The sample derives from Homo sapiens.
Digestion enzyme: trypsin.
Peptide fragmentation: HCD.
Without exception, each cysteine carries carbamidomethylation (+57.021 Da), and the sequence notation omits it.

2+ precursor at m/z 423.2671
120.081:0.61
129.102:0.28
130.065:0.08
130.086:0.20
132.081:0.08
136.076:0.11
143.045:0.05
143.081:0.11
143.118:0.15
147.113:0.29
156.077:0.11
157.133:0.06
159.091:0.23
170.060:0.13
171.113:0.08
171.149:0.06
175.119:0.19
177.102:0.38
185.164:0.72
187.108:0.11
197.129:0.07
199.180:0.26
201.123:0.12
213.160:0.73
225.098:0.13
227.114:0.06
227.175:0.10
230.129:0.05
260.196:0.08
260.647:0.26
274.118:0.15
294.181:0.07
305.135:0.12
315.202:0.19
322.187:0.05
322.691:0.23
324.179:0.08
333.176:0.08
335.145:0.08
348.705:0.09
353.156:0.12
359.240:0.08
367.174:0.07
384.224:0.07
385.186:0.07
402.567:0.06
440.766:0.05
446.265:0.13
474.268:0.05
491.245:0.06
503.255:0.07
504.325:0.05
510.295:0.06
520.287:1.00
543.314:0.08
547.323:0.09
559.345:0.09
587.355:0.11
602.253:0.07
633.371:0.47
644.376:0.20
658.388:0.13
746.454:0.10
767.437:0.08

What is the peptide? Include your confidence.
VLLPFTR, probable

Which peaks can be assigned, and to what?
120.081 (imm F), 175.119 (y1), 185.164 (a2), 213.160 (b2), 260.647 (y4 2+), 520.287 (y4), 633.371 (y5), 746.454 (y6)

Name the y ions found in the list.
y1, y4, y5 and y6.

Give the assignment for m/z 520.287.
The signal at m/z 520.287 is annotated y4: the last 4 residues (PFTR), charge 1+.